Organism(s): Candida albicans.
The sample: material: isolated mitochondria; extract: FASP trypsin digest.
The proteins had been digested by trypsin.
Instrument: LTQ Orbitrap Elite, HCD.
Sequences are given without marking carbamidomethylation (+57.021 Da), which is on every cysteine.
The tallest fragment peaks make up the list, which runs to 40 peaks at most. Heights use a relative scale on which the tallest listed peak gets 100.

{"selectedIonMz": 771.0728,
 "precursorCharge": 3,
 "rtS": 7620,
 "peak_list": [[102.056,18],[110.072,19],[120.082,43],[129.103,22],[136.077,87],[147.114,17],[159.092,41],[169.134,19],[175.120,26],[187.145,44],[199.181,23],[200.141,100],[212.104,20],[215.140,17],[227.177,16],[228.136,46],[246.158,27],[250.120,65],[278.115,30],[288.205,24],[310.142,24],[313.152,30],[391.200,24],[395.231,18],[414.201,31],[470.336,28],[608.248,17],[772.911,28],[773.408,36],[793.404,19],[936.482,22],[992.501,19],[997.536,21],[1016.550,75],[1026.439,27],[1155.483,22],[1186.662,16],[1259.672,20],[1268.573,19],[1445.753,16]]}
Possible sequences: {"EPTIPNTLWYVESSSHPLLK": "90%"}
Monoisotopic mass: 2310.1896 Da
Precursor mass error: +3.0 ppm
Explained intensity: 32%
Ions assigned:
y1 +K	147.11
y3++ +LL	187.15
y4 +P	470.34
y9	997.54
y11 +YV	1259.67
y12 +W	1445.75
y1-H2O	129.10
b3-H2O	310.14
a1	102.06
internal PNT	313.15
imm. H	110.07
imm. Y	136.08
imm. W	159.09